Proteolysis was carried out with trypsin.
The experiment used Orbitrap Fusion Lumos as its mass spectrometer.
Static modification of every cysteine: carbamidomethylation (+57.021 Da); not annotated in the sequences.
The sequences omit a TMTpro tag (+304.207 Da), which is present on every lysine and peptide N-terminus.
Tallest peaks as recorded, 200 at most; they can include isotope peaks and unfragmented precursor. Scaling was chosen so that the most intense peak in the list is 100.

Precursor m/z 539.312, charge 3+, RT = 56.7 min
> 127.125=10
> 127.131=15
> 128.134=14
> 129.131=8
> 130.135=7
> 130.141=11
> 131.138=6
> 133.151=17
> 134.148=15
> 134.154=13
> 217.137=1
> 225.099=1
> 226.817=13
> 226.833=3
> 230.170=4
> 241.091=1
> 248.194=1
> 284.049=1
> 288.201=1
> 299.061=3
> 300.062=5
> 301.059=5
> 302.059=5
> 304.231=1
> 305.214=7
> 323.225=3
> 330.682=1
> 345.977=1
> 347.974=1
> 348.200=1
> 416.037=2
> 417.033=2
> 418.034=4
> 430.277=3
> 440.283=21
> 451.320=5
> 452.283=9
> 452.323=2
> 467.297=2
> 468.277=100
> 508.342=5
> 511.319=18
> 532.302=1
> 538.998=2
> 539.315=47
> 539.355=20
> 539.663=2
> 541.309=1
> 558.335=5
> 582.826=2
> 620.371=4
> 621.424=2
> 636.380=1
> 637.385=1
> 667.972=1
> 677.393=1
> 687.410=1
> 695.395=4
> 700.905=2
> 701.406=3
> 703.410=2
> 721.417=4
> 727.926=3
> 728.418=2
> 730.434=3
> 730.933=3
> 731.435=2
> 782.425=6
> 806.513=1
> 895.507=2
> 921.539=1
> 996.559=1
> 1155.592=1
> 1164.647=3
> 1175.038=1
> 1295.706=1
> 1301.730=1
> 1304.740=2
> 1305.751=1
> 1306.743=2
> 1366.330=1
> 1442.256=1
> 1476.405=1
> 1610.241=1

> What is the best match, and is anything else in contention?
1. FPATISHQAALR	99%

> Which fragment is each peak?
127.125 reporter ion; 127.131 reporter ion; 128.134 reporter ion; 129.131 reporter ion; 130.135 reporter ion; 130.141 reporter ion; 131.138 reporter ion; 133.151 reporter ion; 134.148 reporter ion; 134.154 reporter ion; 288.201 y2; 305.214 whole tag; 348.200 y6^2+; 430.277 y4; 452.283 b1; 539.315 p^3+; 541.309 y5-NH3; 558.335 y5; 582.826 y11^2+; 620.371 b3; 695.395 y6; 703.410 b4-H2O; 721.417 b4; 782.425 y7; 895.507 y8; 921.539 b6; 996.559 y9; 1164.647 y11

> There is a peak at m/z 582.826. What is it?
mz=582.826; ion=y11^2+; description=the last 11 residues (PATISHQAALR), charge 2+

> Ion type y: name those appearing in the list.
y2, y4, y5, y6, y7, y8, y9 and y11.

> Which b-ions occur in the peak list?
b1, b3, b4 and b6.